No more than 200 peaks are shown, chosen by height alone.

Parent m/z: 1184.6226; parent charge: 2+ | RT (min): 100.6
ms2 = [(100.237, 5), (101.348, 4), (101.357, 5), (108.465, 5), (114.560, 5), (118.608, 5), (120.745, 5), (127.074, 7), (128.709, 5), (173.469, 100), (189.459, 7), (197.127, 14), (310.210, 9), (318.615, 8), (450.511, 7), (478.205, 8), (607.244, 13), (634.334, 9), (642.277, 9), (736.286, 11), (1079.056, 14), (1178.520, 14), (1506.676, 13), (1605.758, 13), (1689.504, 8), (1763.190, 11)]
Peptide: VLPVINQVDVLTDLLEEGNC(cam)K
P(correct): 0.90
Close rivals: nothing close
Modified residues: carbamidomethylation on C20
Molecular formula: C103H174N26O35S
Monoisotopic mass: 2367.2356 Da
Mass error: -2.1 ppm
Share of listed intensity explained: 18%
Bonds covered: 5 of 20
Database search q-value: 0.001
Peaks accounted for:
- y4, 478.205
- y5, 607.244
- y6, 736.286
- y10, 1178.520
- b3, 310.210

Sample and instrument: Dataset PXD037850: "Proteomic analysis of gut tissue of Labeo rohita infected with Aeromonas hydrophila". The sample comes from Labeo rohita. Proteomic comparison of intestine tissue of Labeo rohita (rohu) infected with Aeromonas hydrophila versus PBS-injected controls, sampled 48 hours after challenge. Label-free discovery proteomics on four pooled samples per group, with targeted SRM validation. Recorded for this sample: material: intestine tissue; treatment: vehicle (PBS injection); time: 48 hours post infection. Digestion protease: trypsin. The measurements used Orbitrap Fusion as the mass spectrometer and HCD for fragmentation.